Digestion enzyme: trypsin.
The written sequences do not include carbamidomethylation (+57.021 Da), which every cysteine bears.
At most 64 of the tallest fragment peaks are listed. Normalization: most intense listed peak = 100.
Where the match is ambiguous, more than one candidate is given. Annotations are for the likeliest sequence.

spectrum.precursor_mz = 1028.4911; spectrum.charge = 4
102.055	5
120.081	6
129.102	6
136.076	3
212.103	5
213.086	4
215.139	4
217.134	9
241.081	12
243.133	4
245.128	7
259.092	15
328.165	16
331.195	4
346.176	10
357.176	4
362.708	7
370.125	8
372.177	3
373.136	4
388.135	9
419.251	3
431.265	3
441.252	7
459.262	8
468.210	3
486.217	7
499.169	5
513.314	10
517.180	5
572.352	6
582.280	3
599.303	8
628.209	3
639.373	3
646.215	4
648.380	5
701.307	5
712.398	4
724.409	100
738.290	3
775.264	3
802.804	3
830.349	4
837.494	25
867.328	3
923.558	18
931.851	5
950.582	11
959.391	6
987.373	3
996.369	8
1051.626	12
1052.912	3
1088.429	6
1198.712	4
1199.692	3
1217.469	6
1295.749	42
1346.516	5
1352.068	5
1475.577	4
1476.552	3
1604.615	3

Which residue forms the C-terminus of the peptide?
Arginine, written R.

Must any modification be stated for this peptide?
No modifications to list.

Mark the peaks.
y5: 513.314
y7 +PN: 724.409
y7 2+: 362.708
y8 +I: 837.494
y8 2+: 419.251
y9 +I: 950.582
y10 +T: 1051.626
y11 +F: 1198.712
y12 +P: 1295.749
y12 2+: 648.380
b6: 701.307
b7 +E: 830.349
b8 +E: 959.391
b9 +E: 1088.429
b10 +E: 1217.469
b11 +E: 1346.516
b12 +E: 1475.577
b12 2+: 738.290
b13 +E: 1604.615
b13 2+: 802.804
b14 2+ +E: 867.328
b15 2+ +E: 931.851
b16 2+ +E: 996.369
b17 2+ +I: 1052.912
b22 2+: 1352.068
y12-H2O 2+: 639.373
b2-H2O 2+: 120.081
b16-H2O 2+: 987.373
int(PN): 212.103
int(TI): 215.139
int(PF-CO): 217.134
int(EE-H2O): 241.081
int(EI): 243.133
int(PF): 245.128
int(EE): 259.092
int(PFT-H2O): 328.165
int(PFT): 346.176
int(ENL): 357.176
int(EEE-H2O): 370.125
int(EEI): 372.177
int(EEN): 373.136
int(EEE): 388.135
int(LPFT): 459.262
int(LEEN): 486.217
int(EEEE): 517.180
E immonium: 102.055

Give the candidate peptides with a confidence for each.
KQGEEEEEEEEEEEEEILEENLLPFTIIPNPLAGR
Confidence: confident, 99%

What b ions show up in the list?
b6, b7, b8, b9, b10, b11, b12, b13, b14, b15, b16, b17 and b22.

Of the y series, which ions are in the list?
y5, y7, y8, y9, y10, y11 and y12.

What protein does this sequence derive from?
Histidine-rich calcium-binding protein (Hrc, Q9WVE4), residues 599 to 633.

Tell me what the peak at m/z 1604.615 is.
Identity of m/z 1604.615: b13 - the first 13 residues (KQGEEEEEEEEEE), charge 1+.